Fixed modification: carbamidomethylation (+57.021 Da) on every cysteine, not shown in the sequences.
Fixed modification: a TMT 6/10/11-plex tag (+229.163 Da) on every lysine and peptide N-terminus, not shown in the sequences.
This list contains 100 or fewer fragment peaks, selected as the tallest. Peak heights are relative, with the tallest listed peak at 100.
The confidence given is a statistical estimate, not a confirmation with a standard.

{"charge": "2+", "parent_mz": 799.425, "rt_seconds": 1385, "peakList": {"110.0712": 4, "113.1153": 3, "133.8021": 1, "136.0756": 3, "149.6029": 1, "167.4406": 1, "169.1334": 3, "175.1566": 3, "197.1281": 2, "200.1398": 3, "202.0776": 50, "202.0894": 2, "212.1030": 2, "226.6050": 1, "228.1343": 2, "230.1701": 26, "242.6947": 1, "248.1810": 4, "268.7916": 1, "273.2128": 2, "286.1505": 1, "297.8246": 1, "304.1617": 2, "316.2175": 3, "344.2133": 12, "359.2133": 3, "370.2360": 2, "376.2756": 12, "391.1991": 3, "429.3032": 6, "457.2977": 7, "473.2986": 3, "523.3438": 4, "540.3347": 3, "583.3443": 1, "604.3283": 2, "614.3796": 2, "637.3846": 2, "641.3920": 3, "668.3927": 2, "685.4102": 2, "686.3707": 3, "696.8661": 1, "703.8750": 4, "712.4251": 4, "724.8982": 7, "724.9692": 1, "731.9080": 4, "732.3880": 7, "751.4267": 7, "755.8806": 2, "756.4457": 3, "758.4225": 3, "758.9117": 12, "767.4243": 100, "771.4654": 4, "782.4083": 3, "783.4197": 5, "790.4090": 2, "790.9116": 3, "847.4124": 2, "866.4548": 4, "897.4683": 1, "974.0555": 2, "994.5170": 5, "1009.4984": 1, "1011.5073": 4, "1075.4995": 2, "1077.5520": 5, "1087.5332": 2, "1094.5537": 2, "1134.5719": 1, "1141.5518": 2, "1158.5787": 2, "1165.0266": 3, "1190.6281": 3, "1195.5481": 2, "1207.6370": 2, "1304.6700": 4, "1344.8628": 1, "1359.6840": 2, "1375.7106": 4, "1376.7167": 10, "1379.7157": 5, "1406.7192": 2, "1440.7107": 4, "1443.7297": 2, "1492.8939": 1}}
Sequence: NLM(+15.99)QDNNFK (99%)
Share of listed intensity explained: 52% | Cleavages seen: 8 of 8 | Neutral mass: 1596.835 Da | Residues whose order the peaks leave open: none
Fragment assignments: p-64(2+) = 767.4243, whole tag = 230.1701, y1 = 376.2756, b1 = 344.2133, b2 = 457.2977, y4 = 751.4267, b4 = 732.3880, a2 = 429.3032, b5-64 = 783.4197, y6 = 994.5170, y7-64 = 1077.5520, b7-64 = 1011.5073, y2 = 523.3438, y5 = 866.4548, p-17(2+) = 790.9116, a1 = 316.2175, b3-64 = 540.3347, y8-64 = 1190.6281, y7 = 1141.5518, b3 = 604.3283, y3 = 637.3846, p-18(2+) = 790.4090, b5 = 847.4124, b8-64 = 1158.5787, b4-64 = 668.3927, b7 = 1075.4995

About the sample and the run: Taxonomy: Chryseobacterium sp. P567. Sample details: strain: WX1; material: cells; time: 24 h; medium: doxycycline degradation medium. The digestion used trypsin. How were the spectra acquired? On Orbitrap Exploris 480, using HCD.